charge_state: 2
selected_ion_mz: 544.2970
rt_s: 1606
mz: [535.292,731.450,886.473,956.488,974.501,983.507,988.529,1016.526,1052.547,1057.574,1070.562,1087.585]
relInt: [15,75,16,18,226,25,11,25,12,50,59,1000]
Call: SPGDSRRLSI
ID confidence: 0.60
Measured neutral mass: 1086.579 Da
Assigned peaks:
mz,ion
1087.585,parent
731.450,y(6)
956.488,b(9)
886.473,y(8)-NH3
535.292,parent-H2O(2+)

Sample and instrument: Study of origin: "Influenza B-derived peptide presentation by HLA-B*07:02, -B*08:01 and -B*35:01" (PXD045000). Biological source: Homo sapiens. Sample details: strain: C1R.B*07:02; material: B-lymphoblastoid cells; genotype: transfected with HLA-B*07:02; treatment: uninfected; extract: HLA class I peptides immunopurified with W6/32 antibody; fraction: pool 3. The spectra come from peptides that were not subjected to protease digestion. Instrument of acquisition: Q Exactive.